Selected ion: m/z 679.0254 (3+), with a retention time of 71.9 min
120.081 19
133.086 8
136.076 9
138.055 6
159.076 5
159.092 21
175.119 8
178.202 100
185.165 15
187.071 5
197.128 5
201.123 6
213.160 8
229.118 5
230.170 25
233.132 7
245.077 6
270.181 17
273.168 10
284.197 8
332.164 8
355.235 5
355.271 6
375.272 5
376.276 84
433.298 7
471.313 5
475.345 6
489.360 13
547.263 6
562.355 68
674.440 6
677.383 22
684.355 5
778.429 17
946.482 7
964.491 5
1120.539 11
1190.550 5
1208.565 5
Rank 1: VLGILAM[+15.9949]IDEGETDWK[+229.1629]
Conf.: confident
Calculated mass: 2034.0546 Da
Cleavages seen: 8 of 15
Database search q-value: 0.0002
Protein: Inorganic pyrophosphatase (Ppa1, Q9D819)
Protein positions: 140-155
Residues whose order the peaks leave open: V1-L2, I4-I8, D9-E10, G11-E12
Assigned peaks: int(EG-CO) at 159.076, imm(W) at 159.092, a2 at 185.165, int(EG) at 187.071, int(ID-CO) at 201.123, b2 at 213.160, int(ID) at 229.118, cleaved tag at 230.170, int(DE) at 245.077, b3 at 270.181, y2-NH3^2+ at 273.168, int(LGI) at 284.197, int(LAM[+15.9949]) at 332.164, int(GILA) at 355.235, y1 at 376.276, y2 at 562.355, y3 at 677.383, y4 at 778.429, y6-H2O at 946.482, y6 at 964.491, y8-H2O at 1190.550, y8 at 1208.565

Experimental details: The sample comes from Mus musculus. Sample conditions: run type: fraction series; material: liver; genotype: Hlcs floxed; time: 24 h fasted; tmt mix: eGFP-injected control and iCre-injected Hlcs liver knockout; fraction: 3. Cleaved with trypsin. Spectra from Orbitrap Fusion Lumos, fragmentation method HCD.